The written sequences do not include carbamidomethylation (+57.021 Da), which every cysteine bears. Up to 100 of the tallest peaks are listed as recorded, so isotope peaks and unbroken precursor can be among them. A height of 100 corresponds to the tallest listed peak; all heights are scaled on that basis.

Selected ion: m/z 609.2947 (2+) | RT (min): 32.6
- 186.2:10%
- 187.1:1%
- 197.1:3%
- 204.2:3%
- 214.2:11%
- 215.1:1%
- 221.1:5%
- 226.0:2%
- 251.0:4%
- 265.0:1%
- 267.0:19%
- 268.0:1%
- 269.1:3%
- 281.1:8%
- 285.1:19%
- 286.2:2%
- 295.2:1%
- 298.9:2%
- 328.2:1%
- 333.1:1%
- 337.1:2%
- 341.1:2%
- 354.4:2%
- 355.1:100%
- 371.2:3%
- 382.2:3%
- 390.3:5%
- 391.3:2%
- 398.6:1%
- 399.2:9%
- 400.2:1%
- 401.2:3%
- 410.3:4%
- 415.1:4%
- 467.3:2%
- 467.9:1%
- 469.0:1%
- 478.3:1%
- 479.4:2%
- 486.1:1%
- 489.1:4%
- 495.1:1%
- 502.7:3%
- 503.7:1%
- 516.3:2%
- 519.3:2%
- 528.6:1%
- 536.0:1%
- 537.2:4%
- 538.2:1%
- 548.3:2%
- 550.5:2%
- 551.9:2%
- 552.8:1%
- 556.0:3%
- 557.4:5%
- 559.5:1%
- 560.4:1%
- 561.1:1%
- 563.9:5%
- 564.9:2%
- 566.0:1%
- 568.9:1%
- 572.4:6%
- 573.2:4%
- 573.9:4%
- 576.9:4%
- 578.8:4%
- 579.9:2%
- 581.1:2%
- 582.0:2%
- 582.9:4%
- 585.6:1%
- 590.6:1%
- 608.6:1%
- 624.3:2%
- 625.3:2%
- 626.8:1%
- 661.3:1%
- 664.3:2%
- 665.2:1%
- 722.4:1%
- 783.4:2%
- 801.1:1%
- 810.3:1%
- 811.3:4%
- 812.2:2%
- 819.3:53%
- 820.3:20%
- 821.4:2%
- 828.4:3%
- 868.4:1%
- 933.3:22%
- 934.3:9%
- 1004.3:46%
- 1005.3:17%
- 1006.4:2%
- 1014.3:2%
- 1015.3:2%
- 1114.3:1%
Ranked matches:
  NVANPQGFGEGK (confident)
Modifications: none
Formula: C52H80N16O18
Monoisotopic mass: 1216.5836 Da
Precursor error: -7.2 ppm
Share of listed intensity explained: 53%
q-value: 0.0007
Source protein: Outer-membrane porin D (oprQ, Q88R66)
Protein positions: 370-381
Taxon: Pseudomonas putida
Order taken from the database: N1-V2, P5-G7, G9-E10, G11-K12
Identified fragments:
y8	819.3
y10	1004.3
y9	933.3
y8 13C	820.3
b3	285.1
b3-H2O	267.0
y10 13C	1005.3
b2	214.2
a2 or y2-H2O	186.2
y9 13C	934.3
b4	399.2
y4	390.3
y5	537.2
b8-NH3	811.3
y8(2+)	410.3
a4	371.2
b8	828.4
y2	204.2
y10(2+)	502.7
b2-NH3	197.1
b4-NH3	382.2
b10	1014.3
b7-NH3	664.3
b8-NH3 13C	812.2
b10 13C	1015.3
y5 13C	538.2
b7-NH3 13C	665.2
b4 13C	400.2

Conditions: The material is from Pseudomonas putida KT2440. The study identifies proteins interacting with the PHA granule phasin PhaF in Pseudomonas putida KT2440 by His6-PhaF pull-down compared with no-bait controls on Ni-Sepharose. Separately, the PHA granule-associated proteome was determined using granules isolated by glycerol or sucrose gradient methods from cells grown under nitrogen-limited, PHA-accumulating conditions. Pull-down eluates or isolated PHA granules run briefly on SDS-PAGE, two gel slices trypsin-digested; nanoLC on Acclaim PepMap C18 (110 min gradient), LTQ-Orbitrap Velos positive mode, top-15 CID. Experimental condition: strain: KT2440; material: PHA granules; medium: M63 nitrogen-limited minimal medium with 15 mM sodium octanoate; time: 24 hours; extract: glycerol gradient granule isolation. The digesting enzyme was trypsin. Note that the data were acquired on LTQ Orbitrap Velos with CID fragmentation. Fragment m/z values are accurate only to about 0.5.